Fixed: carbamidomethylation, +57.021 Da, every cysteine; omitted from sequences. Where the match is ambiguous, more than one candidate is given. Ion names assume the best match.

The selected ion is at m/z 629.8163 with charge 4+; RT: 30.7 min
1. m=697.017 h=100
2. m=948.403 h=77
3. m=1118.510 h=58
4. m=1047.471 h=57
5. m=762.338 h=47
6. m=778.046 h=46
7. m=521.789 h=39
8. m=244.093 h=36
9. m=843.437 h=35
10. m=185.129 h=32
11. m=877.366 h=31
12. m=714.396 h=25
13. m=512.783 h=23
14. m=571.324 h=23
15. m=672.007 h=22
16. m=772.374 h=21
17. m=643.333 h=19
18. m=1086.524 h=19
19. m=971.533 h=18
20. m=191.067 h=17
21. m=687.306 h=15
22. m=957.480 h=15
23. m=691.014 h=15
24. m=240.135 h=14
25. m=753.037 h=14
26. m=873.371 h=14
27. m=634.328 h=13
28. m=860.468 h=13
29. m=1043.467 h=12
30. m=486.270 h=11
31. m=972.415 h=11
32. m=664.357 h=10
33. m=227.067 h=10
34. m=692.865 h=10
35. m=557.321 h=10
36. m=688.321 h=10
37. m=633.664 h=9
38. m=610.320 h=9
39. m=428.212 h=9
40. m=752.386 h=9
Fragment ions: y2 +DG (191.07), y7 (762.34), y8 +D (877.37), y9 +A (948.40), y10 +V (1047.47), y11 +A (1118.51), y13 2+ +EK (688.32), y19 3+ (697.02), y21 3+ +QD (778.05), b2 +AI (185.13), b4 +QD (428.21), b20 3+ (752.39), y3-H2O (244.09), internal PRLFAE (714.40)
Possible sequences:
1. AIQDPRLFAEEKAVADTRDQADG (90%)
Mods: none
Calculated monoisotopic mass: 2515.2303 Da
Explained intensity: 57%
Backbone bonds with an ion: 10 of 22
Protein: Polymeric immunoglobulin receptor (PIGR, P01833)
Position in protein: 598-620
Precursor neutral mass: 2515.236 Da

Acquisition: Sample: Homo sapiens. The study asks whether peptides from dietary cow's milk proteins pass into human breast milk. Breast milk from mothers drinking a cup of bovine milk daily was compared, in blinded assays, with milk from mothers on a strict dairy-free diet, using LC-MS/MS peptide identification alongside Western blot and ELISA. The sample: material: breast milk. Peptides were fragmented with HCD.